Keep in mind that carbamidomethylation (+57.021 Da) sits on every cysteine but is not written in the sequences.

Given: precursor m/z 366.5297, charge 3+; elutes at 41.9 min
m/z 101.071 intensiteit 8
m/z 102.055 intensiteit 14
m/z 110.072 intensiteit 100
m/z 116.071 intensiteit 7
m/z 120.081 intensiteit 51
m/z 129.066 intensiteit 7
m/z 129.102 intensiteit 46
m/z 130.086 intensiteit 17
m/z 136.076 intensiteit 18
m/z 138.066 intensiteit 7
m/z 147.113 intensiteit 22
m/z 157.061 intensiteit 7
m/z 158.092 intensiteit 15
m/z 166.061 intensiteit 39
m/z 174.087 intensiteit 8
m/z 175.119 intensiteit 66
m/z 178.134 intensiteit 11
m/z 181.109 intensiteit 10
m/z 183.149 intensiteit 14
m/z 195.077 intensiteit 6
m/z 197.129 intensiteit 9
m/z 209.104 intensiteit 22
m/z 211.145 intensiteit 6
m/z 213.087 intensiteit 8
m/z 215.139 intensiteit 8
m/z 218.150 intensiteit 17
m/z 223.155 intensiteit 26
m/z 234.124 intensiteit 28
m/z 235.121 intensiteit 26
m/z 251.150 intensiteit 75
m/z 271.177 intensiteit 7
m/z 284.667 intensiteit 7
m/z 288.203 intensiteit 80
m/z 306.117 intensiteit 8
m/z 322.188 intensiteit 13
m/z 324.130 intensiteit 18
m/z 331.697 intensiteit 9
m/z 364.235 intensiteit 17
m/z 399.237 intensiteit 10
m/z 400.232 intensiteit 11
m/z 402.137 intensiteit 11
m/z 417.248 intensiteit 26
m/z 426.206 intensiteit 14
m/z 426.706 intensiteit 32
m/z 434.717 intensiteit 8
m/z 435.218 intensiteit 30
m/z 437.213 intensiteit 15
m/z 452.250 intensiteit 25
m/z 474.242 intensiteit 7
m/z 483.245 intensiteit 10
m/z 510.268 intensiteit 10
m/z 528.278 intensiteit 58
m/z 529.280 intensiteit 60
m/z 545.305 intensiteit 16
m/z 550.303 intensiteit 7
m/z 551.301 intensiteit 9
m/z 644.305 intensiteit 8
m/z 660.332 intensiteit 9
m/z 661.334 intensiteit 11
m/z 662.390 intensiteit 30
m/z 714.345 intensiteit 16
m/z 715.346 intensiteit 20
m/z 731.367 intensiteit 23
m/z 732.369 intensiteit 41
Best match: NSPHPISFAK
Estimated confidence: 0.85
PTMs: none
Explained intensity: 25%
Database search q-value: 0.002
Protein: AB hydrolase-1 domain-containing protein (DPMN_107648, A0A9D4K7C2)
Residues: 133-142
Measured neutral mass: 1096.567 Da
Termini: one end was not made by the enzyme
Order not shown by the fragments: N1-H4, P5-I6, S7-F8
Explained peaks: 147.113 is y(1), 218.150 is y(2), 452.250 is y(4), 662.390 is y(6), 331.697 is y(6)++, 129.102 is y(1)-H2O, 130.086 is y(1)-NH3, 715.346 is b(7)-H2O, 174.087 is a(2), 110.072 is Imm-H, 120.081 is Imm-F

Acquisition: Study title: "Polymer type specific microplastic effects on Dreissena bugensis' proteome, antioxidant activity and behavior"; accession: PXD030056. Taxonomy: Dreissena rostriformis bugensis. Conditions of this sample: material: digestive gland. Protease: trypsin. Instrument | Q Exactive HF-X.